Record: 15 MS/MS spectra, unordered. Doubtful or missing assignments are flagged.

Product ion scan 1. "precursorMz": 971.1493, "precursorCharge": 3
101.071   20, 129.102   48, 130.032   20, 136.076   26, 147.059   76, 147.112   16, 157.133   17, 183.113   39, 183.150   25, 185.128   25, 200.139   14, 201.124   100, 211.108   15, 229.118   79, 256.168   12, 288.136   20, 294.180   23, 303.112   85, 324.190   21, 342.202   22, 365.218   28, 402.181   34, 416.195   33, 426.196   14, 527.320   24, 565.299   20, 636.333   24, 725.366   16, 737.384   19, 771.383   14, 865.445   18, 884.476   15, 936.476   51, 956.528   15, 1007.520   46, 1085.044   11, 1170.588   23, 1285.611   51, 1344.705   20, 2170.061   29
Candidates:
- EVLC[+71.0371]QVPISTKEDIDYAAQTAAEAFK 0.90
Marked peaks: imm Q = 101.071, y1-H2O = 129.102, imm Y = 136.076, y1 = 147.112, y3²⁺ = 183.113, a2 = 201.124, b2-H2O = 211.108, b2 = 229.118, internal LC[+71.0371] = 288.136, y2 = 294.180, internal C[+71.0371]Q = 303.112, b3-H2O = 324.190, b3 = 342.202, y3 = 365.218, internal C[+71.0371]QV = 402.181, internal LC[+71.0371]Q = 416.195, internal PISTK = 527.320, y5 = 565.299, y6 = 636.333, b6-H2O = 725.366, y7 = 737.384, y8 = 865.445, y9 = 936.476, y10 = 1007.520, y20²⁺ = 1085.044, y11 = 1170.588, y12 = 1285.611

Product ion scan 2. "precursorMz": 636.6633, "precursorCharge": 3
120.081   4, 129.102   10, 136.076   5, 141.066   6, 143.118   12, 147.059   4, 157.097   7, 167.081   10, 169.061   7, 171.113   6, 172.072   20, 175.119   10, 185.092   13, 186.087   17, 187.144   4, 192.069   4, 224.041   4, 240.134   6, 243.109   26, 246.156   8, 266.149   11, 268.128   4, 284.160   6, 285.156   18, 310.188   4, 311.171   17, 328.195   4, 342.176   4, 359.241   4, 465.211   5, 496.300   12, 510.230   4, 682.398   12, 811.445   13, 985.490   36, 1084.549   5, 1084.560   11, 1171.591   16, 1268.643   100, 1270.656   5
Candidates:
- ANGLNGIPSVC[+71.0371]ESVHIAR 0.90
Marked peaks: internal GL-CO = 143.118, internal PS-CO = 157.097, internal PS-H2O = 167.081, b2-NH3 = 169.061, internal GL = 171.113, internal NG = 172.072, y1 = 175.119, internal PS = 185.092, b2 = 186.087, b3 = 243.109, y2 = 246.156, internal PSV-H2O = 266.149, internal PSV = 284.160, internal NGL = 285.156, internal GLNG = 342.176, y3 = 359.241, y4 = 496.300, b6-NH3 = 510.230, y6 = 682.398, y7 = 811.445, y8 = 985.490, y9 = 1084.560, y10 = 1171.591, y11 = 1268.643

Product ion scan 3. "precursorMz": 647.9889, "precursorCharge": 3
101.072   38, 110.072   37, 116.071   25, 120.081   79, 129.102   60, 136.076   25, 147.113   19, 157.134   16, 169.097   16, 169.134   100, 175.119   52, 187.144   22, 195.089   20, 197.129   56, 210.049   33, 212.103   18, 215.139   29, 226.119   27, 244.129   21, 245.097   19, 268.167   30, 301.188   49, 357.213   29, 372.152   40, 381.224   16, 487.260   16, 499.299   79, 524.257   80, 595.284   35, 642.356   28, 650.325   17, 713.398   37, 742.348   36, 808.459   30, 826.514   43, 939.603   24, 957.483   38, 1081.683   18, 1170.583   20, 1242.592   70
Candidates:
- GHTDIAFVSGPMTEPINR 0.90
Marked peaks: imm H = 110.072, imm F = 120.081, y1 = 175.119, b2 = 195.089, internal VSG-H2O = 226.119, internal VSG = 244.129, y4 = 499.299, b6 = 595.284, b7 = 742.348, y8 = 957.483

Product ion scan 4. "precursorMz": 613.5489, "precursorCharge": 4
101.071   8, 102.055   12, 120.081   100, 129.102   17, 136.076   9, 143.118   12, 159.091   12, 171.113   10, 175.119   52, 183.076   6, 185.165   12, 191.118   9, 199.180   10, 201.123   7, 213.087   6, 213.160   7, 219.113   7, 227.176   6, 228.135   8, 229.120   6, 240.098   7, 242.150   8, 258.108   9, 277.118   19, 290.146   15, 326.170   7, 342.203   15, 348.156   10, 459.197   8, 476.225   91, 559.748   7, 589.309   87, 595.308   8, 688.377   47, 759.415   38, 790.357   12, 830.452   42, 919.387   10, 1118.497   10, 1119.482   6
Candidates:
- FDGHSFVEQAFEAGVAAVLWDR 0.90
Marked peaks: imm Q = 101.071, imm E = 102.055, imm F = 120.081, internal VA-CO = 143.118, imm W = 159.091, internal VA = 171.113, y1 = 175.119, internal VL-CO = 185.165, internal AF-CO = 191.118, internal VE-CO = 201.123, internal VL = 213.160, internal AF = 219.113, internal AGV = 228.135, internal VE = 229.120, internal EQ-H2O = 240.098, internal VAA = 242.150, internal EQ = 258.108, internal FE = 277.118, y2 = 290.146, internal AFE = 348.156, y3-NH3 = 459.197, y3 = 476.225, b10²⁺ = 559.748, y4 = 589.309, y5 = 688.377, y6 = 759.415, b7 = 790.357, y7 = 830.452, b8 = 919.387, b10 = 1118.497

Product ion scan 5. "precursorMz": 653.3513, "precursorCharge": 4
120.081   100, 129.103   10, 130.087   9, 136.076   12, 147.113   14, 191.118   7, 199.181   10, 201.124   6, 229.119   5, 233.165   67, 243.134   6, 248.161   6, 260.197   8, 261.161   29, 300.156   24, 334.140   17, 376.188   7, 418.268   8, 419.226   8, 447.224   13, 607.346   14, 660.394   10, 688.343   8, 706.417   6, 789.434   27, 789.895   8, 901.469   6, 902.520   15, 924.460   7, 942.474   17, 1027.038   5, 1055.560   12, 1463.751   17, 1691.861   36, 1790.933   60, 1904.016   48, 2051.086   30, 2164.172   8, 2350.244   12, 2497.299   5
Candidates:
- LFADLFIVLDKNERDDVPSYLK 0.98
Marked peaks: imm F = 120.081, y1-H2O = 129.103, y1-NH3 = 130.087, imm Y = 136.076, y1 = 147.113, internal DL-CO = 201.124, internal DL = 229.119, a2 = 233.165, y2 = 260.197, b2 = 261.161, internal ADL = 300.156, internal FAD = 334.140, internal DLF = 376.188, b4 = 447.224, y5 = 607.346, y6 = 706.417, y13²⁺ = 789.895, y12 = 1463.751, y14 = 1691.861, y15 = 1790.933, y16 = 1904.016, y17 = 2051.086, y18 = 2164.172, y20 = 2350.244, y21 = 2497.299

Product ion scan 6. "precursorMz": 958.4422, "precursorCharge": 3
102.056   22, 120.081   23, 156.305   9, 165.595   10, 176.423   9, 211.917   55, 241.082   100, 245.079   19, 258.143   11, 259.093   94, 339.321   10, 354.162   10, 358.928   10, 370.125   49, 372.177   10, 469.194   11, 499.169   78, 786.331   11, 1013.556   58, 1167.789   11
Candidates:
- [Gln->pyro-Glu]-QEEELFEDELLEEEDPREELIEK 0.60
Marked peaks: imm E = 102.056, imm F = 120.081, b2 = 241.082, internal ED = 245.079, y2-H2O = 258.143, internal EE = 259.093, b3 = 370.125, internal EEL = 372.177, b4 = 499.169, y8 = 1013.556

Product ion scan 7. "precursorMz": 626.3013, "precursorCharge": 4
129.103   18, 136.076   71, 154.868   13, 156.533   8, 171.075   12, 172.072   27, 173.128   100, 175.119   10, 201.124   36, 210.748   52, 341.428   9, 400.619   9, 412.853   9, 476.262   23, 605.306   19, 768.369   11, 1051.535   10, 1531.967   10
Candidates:
- TVGNVIGNYHPHGDSSVYEAMVR 0.60
Marked peaks: imm Y = 136.076, internal GN = 172.072, a2 = 173.128, y1 = 175.119, b2 = 201.124, y4 = 476.262, y5 = 605.306, y6 = 768.369

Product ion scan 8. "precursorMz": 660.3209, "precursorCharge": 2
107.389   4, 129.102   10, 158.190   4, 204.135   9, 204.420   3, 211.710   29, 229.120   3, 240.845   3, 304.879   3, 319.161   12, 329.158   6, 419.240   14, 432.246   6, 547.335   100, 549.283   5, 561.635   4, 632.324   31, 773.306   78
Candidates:
- RGDAEEDPRFK 0.60
Marked peaks: y1-H2O = 129.102, b3 = 329.158, y4 = 547.335, b7 = 773.306

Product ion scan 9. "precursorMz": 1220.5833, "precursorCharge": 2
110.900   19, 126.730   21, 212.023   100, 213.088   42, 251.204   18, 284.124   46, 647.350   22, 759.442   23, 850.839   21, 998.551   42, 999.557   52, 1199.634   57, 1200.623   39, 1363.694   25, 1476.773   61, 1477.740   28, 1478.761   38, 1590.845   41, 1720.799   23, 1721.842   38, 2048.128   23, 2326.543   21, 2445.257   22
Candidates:
- YSPDAWMLNYSNPAAIVAEATR 0.60
Marked peaks: internal PDA = 284.124, y7 = 759.442, y10 = 998.551, y10 13C = 999.557, y12 = 1199.634, y14 = 1476.773

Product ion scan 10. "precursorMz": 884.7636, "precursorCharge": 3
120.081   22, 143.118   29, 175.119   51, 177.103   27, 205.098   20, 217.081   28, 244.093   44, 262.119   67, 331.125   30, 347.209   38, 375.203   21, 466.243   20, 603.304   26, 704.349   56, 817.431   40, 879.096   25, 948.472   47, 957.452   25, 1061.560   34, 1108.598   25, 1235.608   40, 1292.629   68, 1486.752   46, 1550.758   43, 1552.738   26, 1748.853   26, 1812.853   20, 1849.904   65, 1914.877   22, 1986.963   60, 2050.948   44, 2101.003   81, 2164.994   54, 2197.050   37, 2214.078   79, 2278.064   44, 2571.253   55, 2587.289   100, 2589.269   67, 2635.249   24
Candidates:
- GFGILNHTFDSYQPM[Oxidation]QAGQVGGRR 0.90
Marked peaks: imm F = 120.081, y1 = 175.119, a2 = 177.103, b2 = 205.098, b3 = 262.119, a4 = 347.209, b4 = 375.203, internal LNHT = 466.243, prec-NH3³⁺ = 879.096, y17²⁺ = 957.452, y11-CH4SO = 1108.598, y14-CH4SO = 1486.752, y14 = 1550.758, y16-CH4SO = 1748.853, y16 = 1812.853, y17-CH4SO = 1849.904, y18-CH4SO = 1986.963, y18 = 2050.948, y19-CH4SO = 2101.003, y19 = 2164.994, y20-CH4SO = 2214.078, y20 = 2278.064

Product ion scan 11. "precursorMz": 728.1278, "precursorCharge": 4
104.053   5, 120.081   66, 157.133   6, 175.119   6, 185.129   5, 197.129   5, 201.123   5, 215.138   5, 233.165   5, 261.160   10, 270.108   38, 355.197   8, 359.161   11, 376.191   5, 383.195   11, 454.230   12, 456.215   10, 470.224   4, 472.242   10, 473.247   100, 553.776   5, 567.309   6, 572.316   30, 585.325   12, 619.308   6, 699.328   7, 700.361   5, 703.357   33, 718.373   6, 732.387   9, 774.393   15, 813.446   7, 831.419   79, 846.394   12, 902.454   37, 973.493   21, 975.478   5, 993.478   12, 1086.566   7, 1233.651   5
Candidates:
- LTAADIFVPGDISSAAFFLAAGAMVPNSR 0.99
Marked peaks: imm M = 104.053, imm F = 120.081, internal LA-CO = 157.133, y1 = 175.119, internal LA = 185.129, b2-H2O = 197.129, internal IS = 201.123, b2 = 215.138, internal IF-CO = 233.165, internal IF = 261.160, internal PGD = 270.108, y3-NH3 = 359.161, y3 = 376.191, internal PGDI = 383.195, b5-H2O = 454.230, y4-NH3 = 456.215, internal PGDIS = 470.224, b5 = 472.242, y4 = 473.247, b6-H2O = 567.309, y5 = 572.316, b6 = 585.325, y6 = 703.357, b7 = 732.387, y7 = 774.393, b8-H2O = 813.446, y8 = 831.419, y9 = 902.454, y10 = 973.493, y11 = 1086.566, y12 = 1233.651

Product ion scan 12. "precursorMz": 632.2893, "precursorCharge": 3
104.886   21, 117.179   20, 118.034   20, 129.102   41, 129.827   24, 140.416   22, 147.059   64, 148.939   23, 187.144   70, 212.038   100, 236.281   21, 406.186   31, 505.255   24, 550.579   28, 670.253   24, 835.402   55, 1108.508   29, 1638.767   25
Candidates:
- HEYGNSVC[+71.0371]VTTQVGC[+71.0371]R 0.90
Marked peaks: y3 = 406.186, y4 = 505.255, b6-H2O = 670.253, y7 = 835.402, y9 = 1108.508

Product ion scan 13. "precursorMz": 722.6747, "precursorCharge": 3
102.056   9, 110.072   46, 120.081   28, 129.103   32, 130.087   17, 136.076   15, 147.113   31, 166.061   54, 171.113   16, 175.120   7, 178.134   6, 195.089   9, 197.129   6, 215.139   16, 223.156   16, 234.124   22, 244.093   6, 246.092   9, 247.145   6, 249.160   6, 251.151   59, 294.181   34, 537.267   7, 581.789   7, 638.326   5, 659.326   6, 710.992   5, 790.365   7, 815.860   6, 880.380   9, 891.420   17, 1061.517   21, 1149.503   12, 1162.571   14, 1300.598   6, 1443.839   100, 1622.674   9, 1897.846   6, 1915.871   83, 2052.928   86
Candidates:
- IHGGMIQEDRFDVMNEFK 0.90
Marked peaks: imm E = 102.056, imm H = 110.072, imm F = 120.081, y1-H2O = 129.103, y1-NH3 = 130.087, y1 = 147.113, internal HG = 195.089, a2 = 223.156, internal NE = 244.093, internal MN = 246.092, b2 = 251.151, y2 = 294.181, y4 = 537.267, y10 = 1300.598, y16-H2O = 1897.846, y16 = 1915.871, y17 = 2052.928

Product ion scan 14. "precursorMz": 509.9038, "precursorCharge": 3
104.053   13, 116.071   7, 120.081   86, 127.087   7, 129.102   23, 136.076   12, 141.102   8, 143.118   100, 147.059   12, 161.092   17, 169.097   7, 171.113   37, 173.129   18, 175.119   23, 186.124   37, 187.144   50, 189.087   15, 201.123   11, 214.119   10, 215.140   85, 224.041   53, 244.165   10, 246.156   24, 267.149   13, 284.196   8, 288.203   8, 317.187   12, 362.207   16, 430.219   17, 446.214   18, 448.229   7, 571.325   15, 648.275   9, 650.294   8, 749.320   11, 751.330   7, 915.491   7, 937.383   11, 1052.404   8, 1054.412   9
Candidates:
- FNC[+71.0371]PEFTSLC[+71.0371]PK 0.60
Marked peaks: imm F = 120.081, y1-H2O = 129.102, y2 = 244.165

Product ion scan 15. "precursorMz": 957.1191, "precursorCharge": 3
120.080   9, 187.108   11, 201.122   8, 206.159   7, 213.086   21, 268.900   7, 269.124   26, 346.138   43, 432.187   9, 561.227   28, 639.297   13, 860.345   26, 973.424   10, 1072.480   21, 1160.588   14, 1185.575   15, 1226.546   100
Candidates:
- [Gln->pyro-Glu]-QYALPGNYEPSDLVIPDVEFSFEEK 0.60
Marked peaks: imm F = 120.080, internal PD = 213.086, internal PGN = 269.124, b3 = 346.138, internal PGNY = 432.187, internal PGNYE = 561.227, y5 = 639.297, y10 = 1226.546

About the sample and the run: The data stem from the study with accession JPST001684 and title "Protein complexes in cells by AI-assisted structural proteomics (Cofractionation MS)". The sample was prepared from Bacillus subtilis subsp. subtilis str. 168. Enzyme: trypsin. Recorded on Q Exactive.